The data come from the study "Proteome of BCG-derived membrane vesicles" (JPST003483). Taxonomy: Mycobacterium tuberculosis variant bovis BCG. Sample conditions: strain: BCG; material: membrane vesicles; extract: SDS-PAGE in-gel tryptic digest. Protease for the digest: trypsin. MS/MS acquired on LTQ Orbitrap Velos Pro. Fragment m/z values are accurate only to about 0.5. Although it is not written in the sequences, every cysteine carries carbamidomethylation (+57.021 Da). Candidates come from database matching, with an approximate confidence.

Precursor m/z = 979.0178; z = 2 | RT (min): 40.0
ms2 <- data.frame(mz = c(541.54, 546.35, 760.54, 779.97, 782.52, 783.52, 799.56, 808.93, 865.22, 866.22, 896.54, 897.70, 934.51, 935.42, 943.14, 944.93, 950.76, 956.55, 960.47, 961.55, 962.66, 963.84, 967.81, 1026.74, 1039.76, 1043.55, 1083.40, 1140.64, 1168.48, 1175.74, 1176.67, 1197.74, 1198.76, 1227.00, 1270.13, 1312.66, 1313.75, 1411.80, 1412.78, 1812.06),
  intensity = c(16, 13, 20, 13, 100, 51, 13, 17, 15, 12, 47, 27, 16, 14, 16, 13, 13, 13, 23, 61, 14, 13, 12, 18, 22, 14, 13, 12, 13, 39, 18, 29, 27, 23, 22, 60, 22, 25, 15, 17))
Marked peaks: 541.54 [y5], 546.35 [b5], 760.54 [b7], 779.97 [y15++], 782.52 [y8], 783.52 [y8 isotope], 799.56 [b8-H2O], 865.22 [y17++], 896.54 [y9], 897.70 [y9 isotope], 1039.76 [y10], 1043.55 [b10-H2O], 1140.64 [y11], 1175.74 [b11], 1176.67 [b11 isotope], 1197.74 [y12], 1198.76 [y12 isotope], 1312.66 [y13], 1313.75 [y13 isotope], 1411.80 [y14], 1412.78 [y14 isotope]
Match: DLLGFVDGTE[Methyl]NPSGPIAIK
Assignment confidence: 90%
Formula: C88H141N21O29
Calculated mass: 1956.0204 Da
Error: +0.3 ppm
Share of listed intensity explained: 63%
Backbone bonds with an ion: 10 of 18
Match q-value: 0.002
Organism: Mycobacterium tuberculosis
Neutral mass: 1956.021 Da
Order taken from the database: D1-L2, L3-G4, P12-G14, P15-K19